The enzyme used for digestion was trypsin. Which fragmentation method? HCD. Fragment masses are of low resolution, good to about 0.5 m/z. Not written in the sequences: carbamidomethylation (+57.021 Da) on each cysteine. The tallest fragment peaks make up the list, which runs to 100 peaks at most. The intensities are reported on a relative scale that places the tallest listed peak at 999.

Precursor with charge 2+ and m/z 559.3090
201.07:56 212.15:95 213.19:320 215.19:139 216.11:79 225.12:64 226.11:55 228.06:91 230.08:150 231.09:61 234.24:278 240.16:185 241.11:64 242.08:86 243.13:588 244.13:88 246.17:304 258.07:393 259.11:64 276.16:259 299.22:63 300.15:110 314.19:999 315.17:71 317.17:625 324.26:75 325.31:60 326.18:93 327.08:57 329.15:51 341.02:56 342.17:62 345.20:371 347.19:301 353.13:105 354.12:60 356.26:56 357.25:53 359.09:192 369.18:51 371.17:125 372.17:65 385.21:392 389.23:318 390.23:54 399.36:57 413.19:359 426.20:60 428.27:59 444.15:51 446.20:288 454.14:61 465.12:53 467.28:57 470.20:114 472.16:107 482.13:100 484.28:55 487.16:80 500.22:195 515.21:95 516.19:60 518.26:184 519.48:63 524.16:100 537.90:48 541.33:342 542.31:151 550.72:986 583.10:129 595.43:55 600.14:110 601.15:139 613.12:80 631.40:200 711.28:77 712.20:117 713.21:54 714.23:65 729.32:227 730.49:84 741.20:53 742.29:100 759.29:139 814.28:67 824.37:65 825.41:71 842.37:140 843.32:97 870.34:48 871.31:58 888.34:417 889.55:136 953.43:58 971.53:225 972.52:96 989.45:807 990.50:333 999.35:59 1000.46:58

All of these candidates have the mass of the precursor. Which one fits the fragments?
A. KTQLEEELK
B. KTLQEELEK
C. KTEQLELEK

Answer: C (KTEQLELEK). b and y ion matches: 9 for A, 11 for B and 15 for C.

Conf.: near certain
Fragment assignments:
* 989.45 = y8
* 888.34 = y7
* 258.07 = y2-H2O
* 990.50 = y8 isotope
* 389.23 = y3
* 276.16 = y2
* 729.32 = b6
* 971.53 = b8
* 631.40 = y5
* 500.22 = y4-H2O
* 359.09 = b3
* 518.26 = y4
* 230.08 = b2
* 842.37 = b7
* 759.29 = y6
* 371.17 = y3-H2O or y6-H2O 2+
* 470.20 = b4-NH3
* 843.32 = b7 isotope
* 972.52 = b8 isotope
* 212.15 = b2-H2O
* 730.49 = b6 isotope
* 487.16 = b4
* 711.28 = b6-H2O
* 825.41 = b7-NH3
* 824.37 = b7-H2O
* 342.17 = b3-NH3
* 953.43 = b8-H2O
* 390.23 = y3 isotope
* 870.34 = y7-H2O